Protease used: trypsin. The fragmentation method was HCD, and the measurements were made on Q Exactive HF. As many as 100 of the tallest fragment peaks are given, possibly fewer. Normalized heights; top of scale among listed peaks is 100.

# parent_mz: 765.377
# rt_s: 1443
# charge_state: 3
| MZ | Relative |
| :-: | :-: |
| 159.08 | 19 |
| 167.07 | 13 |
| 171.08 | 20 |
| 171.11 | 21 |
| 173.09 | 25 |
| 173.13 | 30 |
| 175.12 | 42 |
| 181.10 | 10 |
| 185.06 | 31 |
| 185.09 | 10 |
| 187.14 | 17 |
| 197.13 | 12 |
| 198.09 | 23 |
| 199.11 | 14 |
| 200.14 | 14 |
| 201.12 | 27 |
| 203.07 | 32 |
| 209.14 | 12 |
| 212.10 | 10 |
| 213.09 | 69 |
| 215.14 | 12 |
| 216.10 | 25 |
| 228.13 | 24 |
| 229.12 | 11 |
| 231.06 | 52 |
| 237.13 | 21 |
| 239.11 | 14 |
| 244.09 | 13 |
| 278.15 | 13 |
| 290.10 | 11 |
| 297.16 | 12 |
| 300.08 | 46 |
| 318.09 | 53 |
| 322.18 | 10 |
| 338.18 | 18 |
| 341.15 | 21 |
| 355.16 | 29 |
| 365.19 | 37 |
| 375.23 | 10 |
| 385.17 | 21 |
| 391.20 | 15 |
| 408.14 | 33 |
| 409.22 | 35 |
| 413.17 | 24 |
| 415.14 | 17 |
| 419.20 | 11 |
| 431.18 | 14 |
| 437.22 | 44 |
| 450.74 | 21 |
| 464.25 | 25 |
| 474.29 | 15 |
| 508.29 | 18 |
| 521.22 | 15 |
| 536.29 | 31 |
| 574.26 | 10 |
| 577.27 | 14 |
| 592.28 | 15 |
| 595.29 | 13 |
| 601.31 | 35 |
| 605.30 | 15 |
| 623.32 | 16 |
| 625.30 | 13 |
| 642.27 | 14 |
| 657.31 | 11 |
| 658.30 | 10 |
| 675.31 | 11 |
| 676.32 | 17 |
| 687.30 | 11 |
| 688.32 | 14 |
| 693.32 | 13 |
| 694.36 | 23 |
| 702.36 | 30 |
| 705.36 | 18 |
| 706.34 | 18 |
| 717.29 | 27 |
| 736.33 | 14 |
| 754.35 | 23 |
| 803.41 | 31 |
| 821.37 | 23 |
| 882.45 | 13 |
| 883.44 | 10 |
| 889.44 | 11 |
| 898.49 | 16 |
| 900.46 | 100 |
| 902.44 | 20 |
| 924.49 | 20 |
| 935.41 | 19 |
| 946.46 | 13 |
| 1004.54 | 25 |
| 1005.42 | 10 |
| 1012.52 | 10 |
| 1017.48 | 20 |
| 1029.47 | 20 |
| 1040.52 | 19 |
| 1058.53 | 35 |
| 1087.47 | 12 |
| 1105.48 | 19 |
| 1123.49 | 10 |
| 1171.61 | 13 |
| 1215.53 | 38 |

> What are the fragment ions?
203.07 -> a2 | 231.06 -> b2 | 278.15 -> y2 | 290.10 -> a3 | 300.08 -> b3-H2O | 318.09 -> b3 | 338.18 -> int THV | 365.19 -> y3 | 413.17 -> b4-H2O | 431.18 -> b4 | 437.22 -> int PTTH | 450.74 -> y8^2 | 464.25 -> y4 | 601.31 -> y5 | 623.32 -> int PTTHVS | 688.32 -> b6-H2O | 702.36 -> y6 | 706.34 -> b6 | 803.41 -> y7 | 821.37 -> b7 | 882.45 -> y8-H2O | 883.44 -> y8-NH3 | 900.46 -> y8 | 935.41 -> b8 | 1005.42 -> b9-NH3 | 1040.52 -> y10-H2O | 1058.53 -> y10 | 1105.48 -> b10-H2O | 1123.49 -> b10 | 1171.61 -> y11

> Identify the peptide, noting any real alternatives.
DDSIKFDNSTLGTPTTHVSMK
Match confidence: 99%
Alternatives: nothing close

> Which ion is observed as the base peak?
For m/z 900.46, the assignment is y8: the last 8 residues (PTTHVSMK), charge 1+.

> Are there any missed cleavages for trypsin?
1 altogether: after K5.

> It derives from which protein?
General negative regulator of transcription subunit 5 (NOT5, Q12514), residues 294 to 314.